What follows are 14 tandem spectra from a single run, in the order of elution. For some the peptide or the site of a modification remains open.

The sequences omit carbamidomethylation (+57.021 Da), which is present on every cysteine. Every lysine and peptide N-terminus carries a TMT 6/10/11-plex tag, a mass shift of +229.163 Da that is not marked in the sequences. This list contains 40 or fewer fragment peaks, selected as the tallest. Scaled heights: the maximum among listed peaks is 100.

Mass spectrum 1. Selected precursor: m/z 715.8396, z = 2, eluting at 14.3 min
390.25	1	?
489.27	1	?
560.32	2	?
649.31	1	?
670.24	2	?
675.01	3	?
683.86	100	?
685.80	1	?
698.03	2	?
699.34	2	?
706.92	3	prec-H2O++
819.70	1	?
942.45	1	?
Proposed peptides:
#1 CVAYTGNNM(+15.99)R (90%)
Modifications: oxidation on M9
Molecular formula: C55[13C]4H96N17[15N]O19S2
Explained intensity: 3%
Bond coverage: 0 of 9

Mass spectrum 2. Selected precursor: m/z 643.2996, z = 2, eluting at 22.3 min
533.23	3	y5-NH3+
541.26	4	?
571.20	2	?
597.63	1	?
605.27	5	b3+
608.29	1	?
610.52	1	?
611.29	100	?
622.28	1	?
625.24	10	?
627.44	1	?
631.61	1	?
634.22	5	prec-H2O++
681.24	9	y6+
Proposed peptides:
#1 M(+15.99)IDMGSACR (60%)
#2 none of these (40%)

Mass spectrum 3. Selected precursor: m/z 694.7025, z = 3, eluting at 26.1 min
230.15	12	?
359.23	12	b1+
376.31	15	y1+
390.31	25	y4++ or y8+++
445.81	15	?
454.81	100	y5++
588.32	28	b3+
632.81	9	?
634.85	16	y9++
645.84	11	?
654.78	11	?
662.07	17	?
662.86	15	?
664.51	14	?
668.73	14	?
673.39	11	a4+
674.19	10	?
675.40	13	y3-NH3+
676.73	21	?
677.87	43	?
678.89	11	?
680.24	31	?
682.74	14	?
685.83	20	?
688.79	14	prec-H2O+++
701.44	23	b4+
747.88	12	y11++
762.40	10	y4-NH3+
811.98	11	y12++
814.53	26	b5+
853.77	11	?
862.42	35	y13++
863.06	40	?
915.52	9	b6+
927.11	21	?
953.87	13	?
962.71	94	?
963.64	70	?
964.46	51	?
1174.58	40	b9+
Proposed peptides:
#1 ETQIITGSDESCRK (99%)
Modifications: only the fixed ones
Molecular formula: C80[13C]8H150N22[15N]2O31S
Explained intensity: 41%
Bond coverage: 8 of 13

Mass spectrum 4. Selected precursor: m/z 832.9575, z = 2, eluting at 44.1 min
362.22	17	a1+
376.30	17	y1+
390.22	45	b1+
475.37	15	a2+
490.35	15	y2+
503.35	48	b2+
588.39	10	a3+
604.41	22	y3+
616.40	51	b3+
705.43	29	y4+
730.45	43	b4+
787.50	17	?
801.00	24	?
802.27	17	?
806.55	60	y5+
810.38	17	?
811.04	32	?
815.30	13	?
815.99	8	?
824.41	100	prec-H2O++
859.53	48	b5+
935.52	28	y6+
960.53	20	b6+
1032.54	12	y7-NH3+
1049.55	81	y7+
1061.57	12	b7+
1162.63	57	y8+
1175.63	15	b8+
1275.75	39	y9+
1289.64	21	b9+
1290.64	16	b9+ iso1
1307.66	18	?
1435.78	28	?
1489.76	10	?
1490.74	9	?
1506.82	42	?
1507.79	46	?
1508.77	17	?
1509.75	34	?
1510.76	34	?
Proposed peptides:
#1 CLLNETTNNK (99%)
Modifications: only the fixed ones
Molecular formula: C64[13C]8H123N17[15N]2O23S
Explained intensity: 69%
Bond coverage: 9 of 9

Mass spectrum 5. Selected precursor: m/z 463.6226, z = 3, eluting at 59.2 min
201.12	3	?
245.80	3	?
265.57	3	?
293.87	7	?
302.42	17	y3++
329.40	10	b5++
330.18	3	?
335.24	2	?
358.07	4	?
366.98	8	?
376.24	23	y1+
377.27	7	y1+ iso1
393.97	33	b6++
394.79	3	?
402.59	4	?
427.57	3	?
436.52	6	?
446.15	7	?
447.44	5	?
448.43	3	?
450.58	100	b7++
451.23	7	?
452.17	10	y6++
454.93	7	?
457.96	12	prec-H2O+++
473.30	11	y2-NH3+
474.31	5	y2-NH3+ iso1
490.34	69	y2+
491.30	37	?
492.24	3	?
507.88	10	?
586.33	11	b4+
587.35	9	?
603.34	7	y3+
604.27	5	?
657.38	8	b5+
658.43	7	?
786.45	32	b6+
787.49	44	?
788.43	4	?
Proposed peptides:
#1 AVSVAEINK (99%)
Modifications: only the fixed ones
Molecular formula: C56[13C]8H111N13[15N]2O18
Explained intensity: 64%
Bond coverage: 6 of 8

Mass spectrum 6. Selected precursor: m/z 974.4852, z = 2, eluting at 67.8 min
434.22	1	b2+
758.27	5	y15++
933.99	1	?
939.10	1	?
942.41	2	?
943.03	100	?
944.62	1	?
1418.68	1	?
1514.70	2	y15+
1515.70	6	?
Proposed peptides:
#1 GM(+15.99)PPGGGGEVVFSCPVR (60%)
#2 none of these (40%)

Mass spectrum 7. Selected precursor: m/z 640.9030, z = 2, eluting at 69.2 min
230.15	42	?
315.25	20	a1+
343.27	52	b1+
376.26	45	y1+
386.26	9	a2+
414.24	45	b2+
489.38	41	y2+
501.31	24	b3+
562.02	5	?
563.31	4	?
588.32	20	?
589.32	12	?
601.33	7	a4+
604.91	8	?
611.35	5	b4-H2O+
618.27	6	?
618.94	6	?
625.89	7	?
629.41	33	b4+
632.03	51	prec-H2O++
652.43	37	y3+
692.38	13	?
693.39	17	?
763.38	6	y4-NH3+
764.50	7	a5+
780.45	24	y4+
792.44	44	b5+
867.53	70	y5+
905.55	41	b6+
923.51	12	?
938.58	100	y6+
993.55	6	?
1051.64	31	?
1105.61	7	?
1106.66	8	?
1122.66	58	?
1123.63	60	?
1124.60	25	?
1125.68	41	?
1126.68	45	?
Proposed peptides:
#1 LASQYLK (99%)
Modifications: only the fixed ones
Molecular formula: C54[13C]8H103N11[15N]2O15
Explained intensity: 61%
Bond coverage: 6 of 6

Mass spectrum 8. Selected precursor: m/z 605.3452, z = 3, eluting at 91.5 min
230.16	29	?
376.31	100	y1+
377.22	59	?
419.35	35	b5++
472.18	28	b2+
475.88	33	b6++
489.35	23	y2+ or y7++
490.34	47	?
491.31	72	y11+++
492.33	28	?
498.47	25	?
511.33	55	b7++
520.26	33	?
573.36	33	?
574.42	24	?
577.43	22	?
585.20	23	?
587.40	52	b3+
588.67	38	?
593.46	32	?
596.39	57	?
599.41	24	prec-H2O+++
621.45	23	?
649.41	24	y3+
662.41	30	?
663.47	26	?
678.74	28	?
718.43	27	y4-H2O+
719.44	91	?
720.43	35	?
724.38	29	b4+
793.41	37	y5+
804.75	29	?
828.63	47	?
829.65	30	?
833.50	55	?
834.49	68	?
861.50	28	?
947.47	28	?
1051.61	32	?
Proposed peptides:
#1 LEDHLLAGSCLK (99%)
Modifications: only the fixed ones
Molecular formula: C74[13C]8H138N18[15N]2O23S
Explained intensity: 35%
Bond coverage: 9 of 11

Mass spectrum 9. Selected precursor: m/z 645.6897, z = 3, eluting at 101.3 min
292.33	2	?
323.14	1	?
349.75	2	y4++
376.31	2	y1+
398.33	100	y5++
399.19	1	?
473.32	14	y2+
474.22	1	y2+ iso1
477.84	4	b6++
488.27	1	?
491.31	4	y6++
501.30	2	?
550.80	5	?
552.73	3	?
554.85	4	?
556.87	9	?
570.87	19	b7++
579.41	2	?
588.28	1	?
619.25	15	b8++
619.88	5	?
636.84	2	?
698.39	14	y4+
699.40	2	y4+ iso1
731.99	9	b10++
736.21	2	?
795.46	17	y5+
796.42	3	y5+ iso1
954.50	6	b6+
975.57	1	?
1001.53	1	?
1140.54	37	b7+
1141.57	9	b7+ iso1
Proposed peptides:
#1 HVPEDFWPPQPK (90%)
Modifications: only the fixed ones
Molecular formula: C87[13C]8H137N19[15N]2O22
Explained intensity: 86%
Bond coverage: 5 of 11

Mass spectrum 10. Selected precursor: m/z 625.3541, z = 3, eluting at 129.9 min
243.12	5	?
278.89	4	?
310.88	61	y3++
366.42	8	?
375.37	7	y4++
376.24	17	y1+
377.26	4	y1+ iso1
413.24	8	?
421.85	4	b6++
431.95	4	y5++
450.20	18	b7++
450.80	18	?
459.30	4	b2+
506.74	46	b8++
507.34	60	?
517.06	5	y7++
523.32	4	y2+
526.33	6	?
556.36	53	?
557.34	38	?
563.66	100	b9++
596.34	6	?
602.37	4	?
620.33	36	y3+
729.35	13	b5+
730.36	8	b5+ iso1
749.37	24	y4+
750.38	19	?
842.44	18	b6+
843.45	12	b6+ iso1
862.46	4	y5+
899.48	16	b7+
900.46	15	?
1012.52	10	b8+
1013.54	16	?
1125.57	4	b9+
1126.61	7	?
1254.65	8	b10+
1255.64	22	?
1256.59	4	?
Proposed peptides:
#1 DNNGVIGLLEPM(+15.99)K (99%)
Modifications: oxidation on M12
Molecular formula: C76[13C]8H142N18[15N]2O25S
Explained intensity: 59%
Bond coverage: 9 of 12

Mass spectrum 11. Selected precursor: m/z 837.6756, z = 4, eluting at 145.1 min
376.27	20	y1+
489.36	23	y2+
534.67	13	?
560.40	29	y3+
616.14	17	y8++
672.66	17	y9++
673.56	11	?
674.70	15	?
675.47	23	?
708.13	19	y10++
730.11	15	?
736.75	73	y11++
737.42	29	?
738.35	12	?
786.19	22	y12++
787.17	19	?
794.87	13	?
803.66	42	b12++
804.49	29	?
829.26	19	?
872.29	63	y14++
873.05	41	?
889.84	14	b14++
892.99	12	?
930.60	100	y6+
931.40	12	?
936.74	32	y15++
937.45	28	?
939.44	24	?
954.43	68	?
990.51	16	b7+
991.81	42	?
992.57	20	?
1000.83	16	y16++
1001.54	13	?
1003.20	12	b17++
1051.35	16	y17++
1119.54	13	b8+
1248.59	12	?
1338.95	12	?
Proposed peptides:
#1 SVGDESWEQTQEGDVGALYHEQLALK (99%)
Modifications: only the fixed ones
Molecular formula: C141[13C]8H229N35[15N]2O50
Explained intensity: 53%
Bond coverage: 15 of 25

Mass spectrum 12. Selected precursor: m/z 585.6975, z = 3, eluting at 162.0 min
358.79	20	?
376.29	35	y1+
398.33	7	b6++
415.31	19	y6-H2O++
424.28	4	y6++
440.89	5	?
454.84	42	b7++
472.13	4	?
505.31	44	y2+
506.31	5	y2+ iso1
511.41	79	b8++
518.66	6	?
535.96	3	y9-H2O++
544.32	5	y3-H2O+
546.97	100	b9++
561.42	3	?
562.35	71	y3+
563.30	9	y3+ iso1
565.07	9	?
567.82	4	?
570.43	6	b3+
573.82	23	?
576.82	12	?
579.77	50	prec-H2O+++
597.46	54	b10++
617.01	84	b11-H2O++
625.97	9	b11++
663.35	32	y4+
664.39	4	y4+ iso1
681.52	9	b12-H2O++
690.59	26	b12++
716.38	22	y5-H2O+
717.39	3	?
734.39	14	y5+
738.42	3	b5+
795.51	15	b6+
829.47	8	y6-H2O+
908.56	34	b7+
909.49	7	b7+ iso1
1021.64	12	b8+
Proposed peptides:
#1 INLPAGILATGEK (99%)
Modifications: only the fixed ones
Molecular formula: C74[13C]8H141N17[15N]2O22
Explained intensity: 90%
Bond coverage: 9 of 12

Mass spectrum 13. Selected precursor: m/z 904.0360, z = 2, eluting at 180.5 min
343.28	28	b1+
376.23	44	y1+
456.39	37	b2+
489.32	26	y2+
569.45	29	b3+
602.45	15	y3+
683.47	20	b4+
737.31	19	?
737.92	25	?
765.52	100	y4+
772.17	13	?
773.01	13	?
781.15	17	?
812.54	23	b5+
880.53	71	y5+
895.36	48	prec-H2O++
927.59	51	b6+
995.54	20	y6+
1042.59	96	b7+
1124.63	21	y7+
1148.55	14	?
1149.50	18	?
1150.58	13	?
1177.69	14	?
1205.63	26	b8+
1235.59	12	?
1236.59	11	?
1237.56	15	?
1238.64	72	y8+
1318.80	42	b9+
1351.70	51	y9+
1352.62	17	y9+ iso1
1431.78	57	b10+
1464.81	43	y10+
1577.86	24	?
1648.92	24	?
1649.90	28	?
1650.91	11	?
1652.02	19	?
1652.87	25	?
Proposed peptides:
#1 LLLNEDDYLIK (99%)
Modifications: only the fixed ones
Molecular formula: C78[13C]8H141N15[15N]2O24
Explained intensity: 75%
Bond coverage: 10 of 10

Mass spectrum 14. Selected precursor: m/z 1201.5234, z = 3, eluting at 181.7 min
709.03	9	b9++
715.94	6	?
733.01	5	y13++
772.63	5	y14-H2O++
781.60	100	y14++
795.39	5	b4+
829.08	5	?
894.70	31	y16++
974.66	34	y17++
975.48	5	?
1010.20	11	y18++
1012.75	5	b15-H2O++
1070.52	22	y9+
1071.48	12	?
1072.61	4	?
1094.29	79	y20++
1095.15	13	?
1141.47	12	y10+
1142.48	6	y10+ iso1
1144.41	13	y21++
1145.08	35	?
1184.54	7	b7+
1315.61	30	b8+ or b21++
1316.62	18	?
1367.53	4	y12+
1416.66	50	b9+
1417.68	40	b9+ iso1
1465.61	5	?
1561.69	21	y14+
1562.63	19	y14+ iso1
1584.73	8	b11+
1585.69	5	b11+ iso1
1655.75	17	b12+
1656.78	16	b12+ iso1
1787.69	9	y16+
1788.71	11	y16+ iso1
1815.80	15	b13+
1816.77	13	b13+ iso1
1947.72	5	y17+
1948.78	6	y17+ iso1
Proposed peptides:
#1 CEYLM(+15.99)ELMTPAACPEPPPEAPTEDDHDEL (90%)
Modifications: oxidation on M5
Molecular formula: C150[13C]4H233N34[15N]O56S4
Explained intensity: 86%
Bond coverage: 12 of 28

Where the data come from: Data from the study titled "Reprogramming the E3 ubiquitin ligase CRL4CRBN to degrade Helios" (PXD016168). Species sampled: Homo sapiens. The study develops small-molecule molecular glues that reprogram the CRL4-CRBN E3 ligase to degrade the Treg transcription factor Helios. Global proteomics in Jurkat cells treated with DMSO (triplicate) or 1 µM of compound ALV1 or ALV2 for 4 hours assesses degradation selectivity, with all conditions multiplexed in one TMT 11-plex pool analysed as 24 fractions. Sample details: run type: fraction series; strain: Jurkat; material: cells; health: T-cell acute lymphoblastic leukemia cell line; time: 4 hours; tmt channels: vehicle (DMSO) x3, ALV1 1 µM, ALV2 1 µM; fraction: 3. Proteolysis was carried out with trypsin. The instrument in this experiment was Orbitrap Fusion Lumos; ions were fragmented by CID. Fragment masses are of low resolution, good to about 0.5 m/z.